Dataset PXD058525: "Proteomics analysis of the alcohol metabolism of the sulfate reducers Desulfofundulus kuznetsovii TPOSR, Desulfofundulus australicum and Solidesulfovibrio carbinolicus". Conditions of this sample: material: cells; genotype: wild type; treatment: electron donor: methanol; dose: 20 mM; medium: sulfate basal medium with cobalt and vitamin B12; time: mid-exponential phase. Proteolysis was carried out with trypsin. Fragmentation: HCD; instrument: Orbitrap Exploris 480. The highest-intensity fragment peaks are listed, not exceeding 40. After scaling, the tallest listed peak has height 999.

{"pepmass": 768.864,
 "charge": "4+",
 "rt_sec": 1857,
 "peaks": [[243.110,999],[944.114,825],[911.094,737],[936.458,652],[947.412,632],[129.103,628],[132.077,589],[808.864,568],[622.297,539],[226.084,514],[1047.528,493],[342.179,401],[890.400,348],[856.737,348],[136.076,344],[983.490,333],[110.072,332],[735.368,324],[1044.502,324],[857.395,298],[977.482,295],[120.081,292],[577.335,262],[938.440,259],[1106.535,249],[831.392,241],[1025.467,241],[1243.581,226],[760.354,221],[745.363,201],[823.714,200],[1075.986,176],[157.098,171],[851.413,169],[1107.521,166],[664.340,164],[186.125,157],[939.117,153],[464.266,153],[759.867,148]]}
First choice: NQVYVEDHSEPLGDFVHENQAAEAFAR, 99%
Mods: none
Share of listed intensity explained: 60%
Bonds covered: 14 of 26
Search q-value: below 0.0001
Order not fixed by the main ion series: N1-Q2, E6-H8, S9-E10, P11-L12, G13-D14, F15-V16, N19-Q20, A22-E23, A24-R27
Peak assignments:
b2: 243.110
y25^3: 944.114
y24^3: 911.094
y17^2: 936.458
y11^2: 622.297
b2-NH3: 226.084
b3: 342.179
y23^3: 856.737
imm. Y: 136.076
imm. H: 110.072
y7: 735.368
y19^2: 1044.502
b15-NH3^2: 857.395
y9: 977.482
imm. F: 120.081
y10: 1106.535
y15^2: 831.392
y11: 1243.581
y13^2: 745.363
y22^3: 823.714
y6: 664.340
y4: 464.266